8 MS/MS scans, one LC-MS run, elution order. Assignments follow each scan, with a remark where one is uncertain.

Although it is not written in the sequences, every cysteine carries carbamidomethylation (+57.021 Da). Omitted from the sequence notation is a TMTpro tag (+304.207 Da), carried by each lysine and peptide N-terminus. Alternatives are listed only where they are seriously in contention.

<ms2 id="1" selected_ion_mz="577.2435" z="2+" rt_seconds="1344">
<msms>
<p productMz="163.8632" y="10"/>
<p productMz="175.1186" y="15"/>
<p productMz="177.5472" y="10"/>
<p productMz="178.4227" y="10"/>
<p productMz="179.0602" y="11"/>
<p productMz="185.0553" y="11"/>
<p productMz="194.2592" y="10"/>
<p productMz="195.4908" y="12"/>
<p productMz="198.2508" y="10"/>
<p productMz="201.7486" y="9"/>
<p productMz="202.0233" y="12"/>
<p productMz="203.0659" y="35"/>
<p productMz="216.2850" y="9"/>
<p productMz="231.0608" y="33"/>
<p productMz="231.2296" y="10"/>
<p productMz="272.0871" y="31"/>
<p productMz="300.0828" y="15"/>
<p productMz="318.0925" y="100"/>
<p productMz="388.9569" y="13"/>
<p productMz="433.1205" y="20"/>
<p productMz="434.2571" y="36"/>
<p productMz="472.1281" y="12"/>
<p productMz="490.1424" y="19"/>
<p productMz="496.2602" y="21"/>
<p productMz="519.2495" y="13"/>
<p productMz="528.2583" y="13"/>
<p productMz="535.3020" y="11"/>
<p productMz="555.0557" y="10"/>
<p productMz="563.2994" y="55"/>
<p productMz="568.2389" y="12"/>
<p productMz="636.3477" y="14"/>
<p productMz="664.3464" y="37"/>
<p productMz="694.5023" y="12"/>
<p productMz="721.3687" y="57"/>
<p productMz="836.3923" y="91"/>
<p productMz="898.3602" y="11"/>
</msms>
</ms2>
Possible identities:
1) EETGDDS[Dehydrated]D (probable)
Intensity explained: 69% | Species: Homo sapiens
Peak assignments: 185.0553 = y2-18, 203.0659 = y2, 231.0608 = internal-DD, 300.0828 = y3-18, 318.0925 = y3, 433.1205 = y4, 434.2571 = b1, 472.1281 = y5-18, 490.1424 = y5, 535.3020 = a2, 563.2994 = b2, 568.2389 = prec-18^2+, 636.3477 = a3, 664.3464 = b3, 721.3687 = b4, 836.3923 = b5

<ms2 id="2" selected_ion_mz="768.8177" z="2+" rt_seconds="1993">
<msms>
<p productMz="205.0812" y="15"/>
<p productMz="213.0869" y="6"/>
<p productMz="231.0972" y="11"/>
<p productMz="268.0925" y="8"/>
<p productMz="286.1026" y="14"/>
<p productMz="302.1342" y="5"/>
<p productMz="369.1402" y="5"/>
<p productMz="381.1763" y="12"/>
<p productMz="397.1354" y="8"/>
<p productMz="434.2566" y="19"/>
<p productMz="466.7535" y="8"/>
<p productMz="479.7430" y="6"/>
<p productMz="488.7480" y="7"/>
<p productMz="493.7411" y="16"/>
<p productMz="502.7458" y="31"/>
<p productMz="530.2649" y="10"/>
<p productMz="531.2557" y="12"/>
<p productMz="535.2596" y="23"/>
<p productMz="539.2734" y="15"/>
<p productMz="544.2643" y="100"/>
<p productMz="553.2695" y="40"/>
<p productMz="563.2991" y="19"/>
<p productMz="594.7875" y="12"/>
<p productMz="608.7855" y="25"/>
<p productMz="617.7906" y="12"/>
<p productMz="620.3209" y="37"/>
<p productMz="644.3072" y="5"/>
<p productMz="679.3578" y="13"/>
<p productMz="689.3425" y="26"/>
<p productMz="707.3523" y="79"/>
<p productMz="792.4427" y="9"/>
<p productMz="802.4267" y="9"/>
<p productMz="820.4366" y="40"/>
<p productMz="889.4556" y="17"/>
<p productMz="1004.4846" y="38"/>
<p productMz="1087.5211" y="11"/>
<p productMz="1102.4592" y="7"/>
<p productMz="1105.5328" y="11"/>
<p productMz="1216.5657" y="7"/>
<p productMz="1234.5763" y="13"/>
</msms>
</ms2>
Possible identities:
1) EEGSLS[Phospho]DTEAD (secure)
Intensity explained: 49% | Species: Homo sapiens | Termini: one end was not made by the enzyme
Peak assignments: 205.0812 = y2, 213.0869 = internal-TE-18, 231.0972 = internal-TE, 302.1342 = internal-TEA, 434.2566 = b1, 563.2991 = b2, 620.3209 = b3, 679.3578 = a4, 689.3425 = b4-18, 707.3523 = b4, 792.4427 = a5, 802.4267 = b5-18, 820.4366 = b5, 889.4556 = b6-98, 1004.4846 = b7-98, 1102.4592 = b7, 1105.5328 = b8-98, 1234.5763 = b9-98

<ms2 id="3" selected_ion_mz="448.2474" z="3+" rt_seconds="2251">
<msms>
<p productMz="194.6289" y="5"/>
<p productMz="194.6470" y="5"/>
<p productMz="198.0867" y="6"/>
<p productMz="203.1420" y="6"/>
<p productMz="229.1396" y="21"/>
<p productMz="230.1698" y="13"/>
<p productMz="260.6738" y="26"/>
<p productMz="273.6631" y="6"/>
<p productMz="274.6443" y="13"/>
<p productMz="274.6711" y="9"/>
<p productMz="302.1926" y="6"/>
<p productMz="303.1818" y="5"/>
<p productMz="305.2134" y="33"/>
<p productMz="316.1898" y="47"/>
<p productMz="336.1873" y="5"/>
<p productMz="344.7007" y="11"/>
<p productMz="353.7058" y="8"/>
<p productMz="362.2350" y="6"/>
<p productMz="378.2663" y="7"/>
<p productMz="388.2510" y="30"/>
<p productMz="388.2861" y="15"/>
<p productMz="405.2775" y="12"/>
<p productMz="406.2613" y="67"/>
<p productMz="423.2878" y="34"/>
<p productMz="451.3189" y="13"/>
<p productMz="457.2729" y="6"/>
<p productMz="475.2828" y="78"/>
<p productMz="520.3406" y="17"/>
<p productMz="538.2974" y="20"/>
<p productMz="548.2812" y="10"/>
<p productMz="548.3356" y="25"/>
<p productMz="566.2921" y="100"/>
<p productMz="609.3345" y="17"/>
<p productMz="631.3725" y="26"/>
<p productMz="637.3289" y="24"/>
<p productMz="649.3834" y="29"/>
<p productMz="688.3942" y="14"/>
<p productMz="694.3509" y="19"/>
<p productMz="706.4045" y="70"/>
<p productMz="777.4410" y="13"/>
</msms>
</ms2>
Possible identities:
1) TCAGES[Dehydrated]K (probable)
Intensity explained: 65% | Species: Homo sapiens
Peak assignments: 260.6738 = y2^2+, 305.2134 = intact tag, 316.1898 = y3-18^2+, 344.7007 = y4-18^2+, 353.7058 = y4^2+, 378.2663 = a1, 406.2613 = b1, 451.3189 = y1, 520.3406 = y2, 538.2974 = a2, 548.2812 = b2-18, 566.2921 = b2, 609.3345 = a3, 631.3725 = y3-18, 637.3289 = b3, 649.3834 = y3, 688.3942 = y4-18, 694.3509 = b4, 706.4045 = y4, 777.4410 = y5

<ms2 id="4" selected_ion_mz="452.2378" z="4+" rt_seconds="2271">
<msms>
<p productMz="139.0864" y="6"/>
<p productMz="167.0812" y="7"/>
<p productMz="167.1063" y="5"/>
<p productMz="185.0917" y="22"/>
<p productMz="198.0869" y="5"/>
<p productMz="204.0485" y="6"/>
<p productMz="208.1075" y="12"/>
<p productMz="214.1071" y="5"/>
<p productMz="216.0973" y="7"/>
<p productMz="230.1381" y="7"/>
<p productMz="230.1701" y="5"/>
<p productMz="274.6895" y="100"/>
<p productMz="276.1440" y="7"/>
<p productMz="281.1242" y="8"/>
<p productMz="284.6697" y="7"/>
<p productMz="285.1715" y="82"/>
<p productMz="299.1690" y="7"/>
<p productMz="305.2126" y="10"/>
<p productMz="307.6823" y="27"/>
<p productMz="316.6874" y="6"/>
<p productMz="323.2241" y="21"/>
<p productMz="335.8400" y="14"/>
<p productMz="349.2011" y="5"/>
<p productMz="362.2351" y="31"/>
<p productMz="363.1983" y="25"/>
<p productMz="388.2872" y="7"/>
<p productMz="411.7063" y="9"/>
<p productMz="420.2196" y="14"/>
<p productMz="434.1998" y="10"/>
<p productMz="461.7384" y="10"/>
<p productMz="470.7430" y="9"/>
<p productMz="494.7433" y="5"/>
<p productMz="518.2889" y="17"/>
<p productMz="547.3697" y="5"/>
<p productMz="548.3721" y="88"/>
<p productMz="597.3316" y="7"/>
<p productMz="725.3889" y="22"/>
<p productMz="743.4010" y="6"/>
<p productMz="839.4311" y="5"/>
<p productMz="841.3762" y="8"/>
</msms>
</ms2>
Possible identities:
1) GSS[Phospho]PQNTTTPK (uncertain)
2) GS[Phospho]SPQNTTTPK (outside chance)
Peak assignments for the leading candidate: 274.6895 = y2^2+, 305.2126 = intact tag, 362.2351 = b1, 518.2889 = b3-98, 548.3721 = y2, 743.4010 = b5-98, 841.3762 = b5

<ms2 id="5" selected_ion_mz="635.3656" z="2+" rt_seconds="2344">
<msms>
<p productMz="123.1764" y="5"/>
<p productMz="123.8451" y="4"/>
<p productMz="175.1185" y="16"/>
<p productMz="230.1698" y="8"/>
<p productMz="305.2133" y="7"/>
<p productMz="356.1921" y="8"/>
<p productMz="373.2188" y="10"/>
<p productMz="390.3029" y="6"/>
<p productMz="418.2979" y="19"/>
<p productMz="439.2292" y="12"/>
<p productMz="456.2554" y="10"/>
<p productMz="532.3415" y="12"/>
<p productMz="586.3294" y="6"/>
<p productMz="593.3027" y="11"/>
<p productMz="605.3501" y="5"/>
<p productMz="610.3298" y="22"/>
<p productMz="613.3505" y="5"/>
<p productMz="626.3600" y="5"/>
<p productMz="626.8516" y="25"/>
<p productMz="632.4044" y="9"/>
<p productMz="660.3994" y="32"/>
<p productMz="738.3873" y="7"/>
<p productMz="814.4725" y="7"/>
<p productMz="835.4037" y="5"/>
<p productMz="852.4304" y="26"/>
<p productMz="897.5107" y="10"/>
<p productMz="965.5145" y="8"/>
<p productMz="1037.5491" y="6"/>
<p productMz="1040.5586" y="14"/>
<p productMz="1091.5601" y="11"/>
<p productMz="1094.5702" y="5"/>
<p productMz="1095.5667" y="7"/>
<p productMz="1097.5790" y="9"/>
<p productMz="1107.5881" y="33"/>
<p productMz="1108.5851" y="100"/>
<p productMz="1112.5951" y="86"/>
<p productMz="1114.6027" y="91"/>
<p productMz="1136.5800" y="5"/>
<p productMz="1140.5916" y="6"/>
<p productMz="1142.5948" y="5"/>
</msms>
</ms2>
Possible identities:
1) LNQPGT[Dehydrated]PTR (probable)
Intensity explained: 38% | Species: Homo sapiens
Peak assignments: 175.1185 = y1, 305.2133 = intact tag, 356.1921 = y3-17, 373.2188 = y3, 390.3029 = a1, 418.2979 = b1, 439.2292 = y4-17, 456.2554 = y4, 532.3415 = b2, 593.3027 = y6-17, 610.3298 = y6, 626.3600 = prec-18^2+, 626.8516 = prec-17^2+, 632.4044 = a3, 660.3994 = b3, 738.3873 = y7, 814.4725 = b5, 835.4037 = y8-17, 852.4304 = y8, 897.5107 = b6

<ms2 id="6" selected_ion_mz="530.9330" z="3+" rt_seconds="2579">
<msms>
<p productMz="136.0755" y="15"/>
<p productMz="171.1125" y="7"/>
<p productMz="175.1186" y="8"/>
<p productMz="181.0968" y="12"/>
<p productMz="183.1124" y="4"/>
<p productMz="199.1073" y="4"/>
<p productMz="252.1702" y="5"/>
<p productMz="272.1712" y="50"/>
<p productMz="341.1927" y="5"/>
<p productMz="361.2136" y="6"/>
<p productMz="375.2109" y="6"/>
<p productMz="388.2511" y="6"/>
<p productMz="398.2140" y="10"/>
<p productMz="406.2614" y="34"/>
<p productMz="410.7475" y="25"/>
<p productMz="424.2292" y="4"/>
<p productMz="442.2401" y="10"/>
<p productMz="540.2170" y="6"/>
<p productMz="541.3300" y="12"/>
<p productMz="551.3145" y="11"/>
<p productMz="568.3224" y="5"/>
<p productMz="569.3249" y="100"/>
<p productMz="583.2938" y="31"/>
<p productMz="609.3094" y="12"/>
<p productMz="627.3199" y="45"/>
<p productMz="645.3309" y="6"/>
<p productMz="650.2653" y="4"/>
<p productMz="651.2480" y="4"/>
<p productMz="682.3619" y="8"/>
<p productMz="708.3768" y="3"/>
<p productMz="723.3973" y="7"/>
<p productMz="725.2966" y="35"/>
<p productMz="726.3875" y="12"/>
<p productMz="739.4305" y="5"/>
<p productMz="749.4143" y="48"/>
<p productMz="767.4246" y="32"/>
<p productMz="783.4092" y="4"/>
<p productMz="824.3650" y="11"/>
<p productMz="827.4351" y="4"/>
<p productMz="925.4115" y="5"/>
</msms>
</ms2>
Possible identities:
1) TYPTVGQTS[Phospho]PR (secure)
Intensity explained: 77% | Species: Homo sapiens | Termini: one end was not made by the enzyme
Peak assignments: 136.0755 = imm Y, 171.1125 = internal-PT-28, 175.1186 = y1, 181.0968 = internal-PT-18, 199.1073 = internal-PT, 272.1712 = y2, 341.1927 = y3-98, 406.2614 = b1, 442.2401 = y4-98, 540.2170 = y4, 541.3300 = a2, 551.3145 = b2-18, 569.3249 = b2, 627.3199 = y6-98, 650.2653 = y5-18, 651.2480 = y5-17, 725.2966 = y6, 726.3875 = y7-98, 739.4305 = a4, 749.4143 = b4-18, 767.4246 = b4, 824.3650 = y7, 827.4351 = y8-98, 925.4115 = y8

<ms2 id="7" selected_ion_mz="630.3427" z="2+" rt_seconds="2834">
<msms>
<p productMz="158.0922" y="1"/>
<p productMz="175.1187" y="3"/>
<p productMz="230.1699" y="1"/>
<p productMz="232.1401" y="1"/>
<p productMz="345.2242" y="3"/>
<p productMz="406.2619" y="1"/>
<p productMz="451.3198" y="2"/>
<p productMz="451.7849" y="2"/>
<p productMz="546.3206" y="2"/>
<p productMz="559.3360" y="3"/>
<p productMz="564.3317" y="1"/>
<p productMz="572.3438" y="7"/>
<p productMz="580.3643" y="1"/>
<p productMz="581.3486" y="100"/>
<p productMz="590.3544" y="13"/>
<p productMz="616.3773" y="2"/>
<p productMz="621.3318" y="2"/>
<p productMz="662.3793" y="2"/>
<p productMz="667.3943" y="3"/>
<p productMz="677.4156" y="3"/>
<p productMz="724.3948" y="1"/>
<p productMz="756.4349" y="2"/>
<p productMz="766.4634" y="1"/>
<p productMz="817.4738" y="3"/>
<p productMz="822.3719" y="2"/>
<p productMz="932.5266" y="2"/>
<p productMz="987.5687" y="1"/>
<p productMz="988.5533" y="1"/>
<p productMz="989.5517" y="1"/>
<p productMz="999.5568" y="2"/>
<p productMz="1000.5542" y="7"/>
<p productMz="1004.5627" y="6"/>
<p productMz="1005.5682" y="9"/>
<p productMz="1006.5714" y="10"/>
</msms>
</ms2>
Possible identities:
1) TASIGT[Phospho]LGR (uncertain)
2) TAS[Phospho]IGTLGR (outside chance)
Peak assignments for the leading candidate: 158.0922 = y1-17, 175.1187 = y1, 232.1401 = y2, 345.2242 = y3, 406.2619 = b1, 546.3206 = b3-18, 564.3317 = b3, 581.3486 = prec-98^2+, 621.3318 = prec-18^2+, 677.4156 = b4, 756.4349 = y8-98, 817.4738 = b6-98

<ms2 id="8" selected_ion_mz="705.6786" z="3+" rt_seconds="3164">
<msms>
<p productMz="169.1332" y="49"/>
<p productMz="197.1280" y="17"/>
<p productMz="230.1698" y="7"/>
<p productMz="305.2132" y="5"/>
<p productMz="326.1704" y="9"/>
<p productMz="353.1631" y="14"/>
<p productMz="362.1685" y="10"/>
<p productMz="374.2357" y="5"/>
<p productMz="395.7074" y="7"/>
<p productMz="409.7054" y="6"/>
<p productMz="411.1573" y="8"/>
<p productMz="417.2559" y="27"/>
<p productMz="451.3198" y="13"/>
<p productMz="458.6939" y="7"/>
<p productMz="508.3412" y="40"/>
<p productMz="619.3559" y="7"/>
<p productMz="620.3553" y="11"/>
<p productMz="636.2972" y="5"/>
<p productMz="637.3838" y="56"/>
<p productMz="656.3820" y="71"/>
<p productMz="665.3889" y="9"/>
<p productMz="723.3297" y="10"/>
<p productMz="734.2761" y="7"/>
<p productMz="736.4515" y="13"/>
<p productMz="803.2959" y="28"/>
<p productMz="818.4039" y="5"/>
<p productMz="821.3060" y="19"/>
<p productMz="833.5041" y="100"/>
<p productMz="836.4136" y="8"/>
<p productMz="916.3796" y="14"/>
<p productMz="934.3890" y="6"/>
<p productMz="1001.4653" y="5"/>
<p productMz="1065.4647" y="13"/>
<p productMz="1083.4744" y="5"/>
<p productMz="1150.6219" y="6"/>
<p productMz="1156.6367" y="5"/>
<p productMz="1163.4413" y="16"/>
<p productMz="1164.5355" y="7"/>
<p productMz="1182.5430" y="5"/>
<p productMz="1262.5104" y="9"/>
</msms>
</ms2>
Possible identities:
1) S[Phospho]M[Oxidation]DSLCSVPVEGK picked at isotope +2 (secure)
Intensity explained: 71% | Species: Homo sapiens
Peak assignments: 169.1332 = internal-VP-28, 197.1280 = internal-VP, 305.2132 = intact tag, 326.1704 = internal-PVE, 417.2559 = y5^2+, 451.3198 = y1, 508.3412 = y2, 620.3553 = y3-17, 636.2972 = b3-98, 637.3838 = y3, 723.3297 = b4-98, 734.2761 = b3, 736.4515 = y4, 803.2959 = b4-18, 821.3060 = b4, 833.5041 = y5, 836.4136 = b5-98, 916.3796 = b5-18, 934.3890 = b5, 1083.4744 = b7-98, 1163.4413 = b7-18, 1182.5430 = b8-98, 1262.5104 = b8-18

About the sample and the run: Source organism: Homo sapiens. Recorded for this sample: run type: fraction series; extract: Fe-NTA phosphopeptide enrichment; fraction: 6. The peptides come from proteins digested with trypsin. Data were collected with HCD fragmentation on Orbitrap Ascend.